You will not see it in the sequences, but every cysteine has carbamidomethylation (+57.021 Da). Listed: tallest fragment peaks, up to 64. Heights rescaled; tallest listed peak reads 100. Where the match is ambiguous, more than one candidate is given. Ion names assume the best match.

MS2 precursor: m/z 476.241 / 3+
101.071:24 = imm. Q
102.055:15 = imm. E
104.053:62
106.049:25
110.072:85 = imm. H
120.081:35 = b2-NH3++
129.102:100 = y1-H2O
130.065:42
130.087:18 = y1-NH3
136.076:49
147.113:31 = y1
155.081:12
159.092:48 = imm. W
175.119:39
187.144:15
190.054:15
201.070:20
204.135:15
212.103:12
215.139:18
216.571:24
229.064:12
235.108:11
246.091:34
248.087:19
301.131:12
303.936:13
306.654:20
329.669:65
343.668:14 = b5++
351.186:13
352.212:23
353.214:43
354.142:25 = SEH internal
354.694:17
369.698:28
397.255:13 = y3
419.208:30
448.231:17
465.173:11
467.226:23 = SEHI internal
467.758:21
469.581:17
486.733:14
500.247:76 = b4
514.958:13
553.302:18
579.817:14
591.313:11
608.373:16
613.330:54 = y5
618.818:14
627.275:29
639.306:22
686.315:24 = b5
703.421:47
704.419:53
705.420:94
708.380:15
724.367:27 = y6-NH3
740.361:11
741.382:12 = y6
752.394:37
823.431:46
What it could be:
- VREDWQSEHIK | firm, 99%
Chemical formula: C62H95N19O20
Explained intensity: 34%
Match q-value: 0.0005
From protein: Proline-serine-threonine phosphatase-interacting protein 2 (Pstpip2, Q99M15)
Measured neutral mass: 1425.701 Da

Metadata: Organism(s): Mus musculus. The sample: genotype: wild type; health: healthy. Peptides were produced with trypsin as the protease. Precursors were fragmented using HCD; instrument: Q Exactive HF-X.